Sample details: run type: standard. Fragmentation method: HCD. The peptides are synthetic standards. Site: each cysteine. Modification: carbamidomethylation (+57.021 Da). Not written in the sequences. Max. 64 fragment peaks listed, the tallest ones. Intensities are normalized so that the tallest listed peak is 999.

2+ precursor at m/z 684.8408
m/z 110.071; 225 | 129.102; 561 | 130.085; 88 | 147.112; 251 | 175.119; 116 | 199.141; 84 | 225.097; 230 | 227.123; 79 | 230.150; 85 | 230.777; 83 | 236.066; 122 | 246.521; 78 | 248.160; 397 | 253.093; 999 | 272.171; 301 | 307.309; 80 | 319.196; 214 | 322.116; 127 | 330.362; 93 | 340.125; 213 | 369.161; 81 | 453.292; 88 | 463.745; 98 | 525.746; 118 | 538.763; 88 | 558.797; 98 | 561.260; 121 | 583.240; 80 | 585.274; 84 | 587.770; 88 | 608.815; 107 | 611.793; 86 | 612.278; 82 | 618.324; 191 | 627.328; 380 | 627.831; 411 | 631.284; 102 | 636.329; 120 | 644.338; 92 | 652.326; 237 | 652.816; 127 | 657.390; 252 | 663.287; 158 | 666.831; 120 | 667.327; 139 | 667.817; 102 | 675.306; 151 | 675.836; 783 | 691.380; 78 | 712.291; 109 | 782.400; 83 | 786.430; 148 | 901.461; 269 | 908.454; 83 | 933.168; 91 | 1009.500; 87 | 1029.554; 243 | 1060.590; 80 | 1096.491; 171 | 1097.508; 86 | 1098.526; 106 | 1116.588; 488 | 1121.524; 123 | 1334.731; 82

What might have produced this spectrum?
DHSKDEPQLATK (0.99)

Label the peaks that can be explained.
mz,ion
110.071,immonium H
129.102,y1-H2O
130.085,y1-NH3
147.112,y1
225.097,a2
230.150,y2-H2O
248.160,y2
253.093,b2
319.196,y3
322.116,b3-H2O
340.125,b3
525.746,b9²⁺
558.797,y10²⁺
561.260,b10²⁺
583.240,b5
611.793,b11²⁺
618.324,y11-H2O²⁺
627.328,y11²⁺
627.831,y11²⁺ isotope
657.390,y6
675.836,precursor-H2O²⁺
712.291,b6
786.430,y7
901.461,y8
1029.554,y9
1116.588,y10
1121.524,b10

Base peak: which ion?
The peak at m/z 253.093 belongs to b2, i.e. the first 2 residues (DH), charge 1+.

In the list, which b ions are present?
b2, b3, b5, b6, b9, b10 and b11.

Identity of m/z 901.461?
m/z 901.461 is labelled y8, which refers to the last 8 residues (DEPQLATK), charge 1+.

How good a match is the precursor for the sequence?
Theoretical m/z 684.8413; mass error -0.8 ppm.